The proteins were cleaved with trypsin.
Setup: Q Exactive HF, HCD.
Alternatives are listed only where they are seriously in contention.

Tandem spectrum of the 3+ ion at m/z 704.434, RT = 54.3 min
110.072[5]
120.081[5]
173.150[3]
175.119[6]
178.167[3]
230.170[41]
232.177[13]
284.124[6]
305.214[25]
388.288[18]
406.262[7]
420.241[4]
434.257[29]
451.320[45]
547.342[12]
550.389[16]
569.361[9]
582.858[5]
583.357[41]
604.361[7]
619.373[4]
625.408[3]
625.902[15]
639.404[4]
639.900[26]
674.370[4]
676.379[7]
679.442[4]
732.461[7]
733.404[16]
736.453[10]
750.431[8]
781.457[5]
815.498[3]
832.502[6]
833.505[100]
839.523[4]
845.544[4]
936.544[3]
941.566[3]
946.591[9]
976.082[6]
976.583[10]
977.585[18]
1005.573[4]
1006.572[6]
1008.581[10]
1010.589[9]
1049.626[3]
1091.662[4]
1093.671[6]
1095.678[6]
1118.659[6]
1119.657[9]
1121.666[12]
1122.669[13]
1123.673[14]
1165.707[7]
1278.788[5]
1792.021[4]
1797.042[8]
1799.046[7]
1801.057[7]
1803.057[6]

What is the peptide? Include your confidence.
[TMTpro]-ELGEK[TMTpro]IPGEVK[TMTpro]
Certainty: 99%

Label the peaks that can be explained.
284.124 (internal PGE), 305.214 (intact tag), 406.262 (a1), 434.257 (b1), 451.320 (y1), 547.342 (b2), 550.389 (y2), 583.357 (b5++), 604.361 (b3), 619.373 (internal GEK[TMTpro]), 639.900 (b6++), 732.461 (internal LGEK[TMTpro]), 733.404 (b4), 736.453 (y4), 781.457 (b9++), 815.498 (y5-H2O), 833.505 (y5), 839.523 (y10++), 946.591 (y6), 1165.707 (b5), 1278.788 (b6)

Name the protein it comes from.
Heat shock 70 kDa protein 6, chloroplastic (HSP70-6, Q9STW6), residues 623 to 633 (not unique: other genes encoding it, 1).

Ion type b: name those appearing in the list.
b1, b2, b3, b4, b5, b6 and b9.

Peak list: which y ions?
y1, y2, y4, y5, y6 and y10.